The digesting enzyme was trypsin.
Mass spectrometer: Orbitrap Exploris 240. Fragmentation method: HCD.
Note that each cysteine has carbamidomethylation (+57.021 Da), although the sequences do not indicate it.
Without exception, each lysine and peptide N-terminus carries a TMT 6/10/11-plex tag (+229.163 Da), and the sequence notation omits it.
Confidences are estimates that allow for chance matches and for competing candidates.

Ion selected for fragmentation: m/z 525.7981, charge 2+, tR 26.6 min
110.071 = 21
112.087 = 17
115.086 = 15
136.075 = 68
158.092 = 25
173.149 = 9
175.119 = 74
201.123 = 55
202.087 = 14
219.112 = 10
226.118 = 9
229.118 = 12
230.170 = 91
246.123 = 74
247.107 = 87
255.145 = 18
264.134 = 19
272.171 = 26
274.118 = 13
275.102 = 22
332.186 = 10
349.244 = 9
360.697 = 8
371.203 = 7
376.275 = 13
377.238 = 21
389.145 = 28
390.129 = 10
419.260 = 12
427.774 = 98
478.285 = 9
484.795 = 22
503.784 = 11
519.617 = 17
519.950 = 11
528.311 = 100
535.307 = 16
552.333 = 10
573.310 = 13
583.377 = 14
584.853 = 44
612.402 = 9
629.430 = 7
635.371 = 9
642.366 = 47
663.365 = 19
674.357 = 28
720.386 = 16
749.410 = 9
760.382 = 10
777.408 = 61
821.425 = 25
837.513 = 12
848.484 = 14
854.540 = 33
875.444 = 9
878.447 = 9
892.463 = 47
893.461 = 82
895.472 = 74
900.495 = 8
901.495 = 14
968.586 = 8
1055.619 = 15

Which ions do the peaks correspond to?
175.119  y1 +R
573.310  y6
674.357  y7 +T
377.238  b1 +F
478.285  b2 +T
535.307  b3 +G
663.365  b4 +Q
720.386  b5 +G
777.408  b6 +G
158.092  y1-17
371.203  y4-17
760.382  b6-17
349.244  a1
635.371  a4
749.410  a6
112.087  imm(R-17)
230.170  cleaved tag

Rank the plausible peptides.
FTGQGGVR, 99%

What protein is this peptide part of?
Uromodulin (Umod, Q91X17), residues 206 to 213.

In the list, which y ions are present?
y1, y6 and y7.